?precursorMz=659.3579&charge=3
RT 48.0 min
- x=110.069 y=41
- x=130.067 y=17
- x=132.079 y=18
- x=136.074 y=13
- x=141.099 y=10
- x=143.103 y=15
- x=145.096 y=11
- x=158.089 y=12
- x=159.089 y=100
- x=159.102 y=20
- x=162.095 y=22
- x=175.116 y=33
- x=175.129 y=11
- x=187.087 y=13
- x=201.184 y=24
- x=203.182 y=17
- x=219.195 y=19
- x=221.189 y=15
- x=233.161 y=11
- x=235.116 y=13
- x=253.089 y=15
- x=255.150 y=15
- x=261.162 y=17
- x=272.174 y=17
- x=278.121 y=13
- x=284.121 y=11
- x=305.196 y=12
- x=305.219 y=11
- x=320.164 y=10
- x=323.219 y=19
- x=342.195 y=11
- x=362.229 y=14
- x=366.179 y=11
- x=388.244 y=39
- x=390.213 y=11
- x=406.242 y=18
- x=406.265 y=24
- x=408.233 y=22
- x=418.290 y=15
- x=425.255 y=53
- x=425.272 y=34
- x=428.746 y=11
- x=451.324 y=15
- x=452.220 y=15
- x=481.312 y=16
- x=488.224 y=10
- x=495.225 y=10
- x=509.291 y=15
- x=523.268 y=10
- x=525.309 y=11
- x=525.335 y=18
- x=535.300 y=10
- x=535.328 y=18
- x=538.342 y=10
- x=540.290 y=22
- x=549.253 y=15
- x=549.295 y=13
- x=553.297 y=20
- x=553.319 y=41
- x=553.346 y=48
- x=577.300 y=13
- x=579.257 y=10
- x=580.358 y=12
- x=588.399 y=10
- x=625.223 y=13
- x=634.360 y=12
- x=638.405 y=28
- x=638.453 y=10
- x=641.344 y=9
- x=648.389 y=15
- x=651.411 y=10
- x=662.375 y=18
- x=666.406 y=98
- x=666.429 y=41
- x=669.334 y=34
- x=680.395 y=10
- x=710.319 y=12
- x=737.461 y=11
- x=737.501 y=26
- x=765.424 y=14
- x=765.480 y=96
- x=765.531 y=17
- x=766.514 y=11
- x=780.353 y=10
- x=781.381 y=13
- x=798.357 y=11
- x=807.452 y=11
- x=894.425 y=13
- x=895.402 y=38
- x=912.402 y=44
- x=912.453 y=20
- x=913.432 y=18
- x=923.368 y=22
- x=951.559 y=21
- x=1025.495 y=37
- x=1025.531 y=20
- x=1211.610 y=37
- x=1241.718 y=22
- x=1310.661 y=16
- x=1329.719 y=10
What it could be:
1) [iTRAQ8plex]-TFLVWINEEDHLR | 99%
Mods: an iTRAQ 8-plex tag on the N-terminus; Formula: C84[13C]7H138N23[15N]O25; Monoisotopic mass: 1975.0470 Da; Error: +2.5 ppm; Matched intensity: 39%; From protein: Creatine kinase B-type (CKB, A0ABI7XBY7); Measured neutral mass: 1975.052 Da; Order not shown by the fragments: N7-E8, H11-L12
Fragment annotation:
mz,ion
110.069,imm(H)
158.089,y1-NH3+
159.089,imm(W)
175.116,y1+
406.265,b1+
408.233,y3-NH3+
425.255,y3+
523.268,y4-NH3+
525.335,a2+
535.328,b2-H2O+
540.290,y4+
553.319,b2+
648.389,b3-H2O+
666.406,b3+
669.334,y5+
765.480,b4+
780.353,y6-H2O+
895.402,y7-NH3+
912.402,y7+
951.559,b5+
1025.495,y8+
1310.661,y10+

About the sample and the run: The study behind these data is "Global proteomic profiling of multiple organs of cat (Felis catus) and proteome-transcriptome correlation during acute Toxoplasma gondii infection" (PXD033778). The sample was prepared from Felis catus. Sample conditions: time: 7 days post-infection. Cleaved with trypsin. Source instrument: TripleTOF 5600.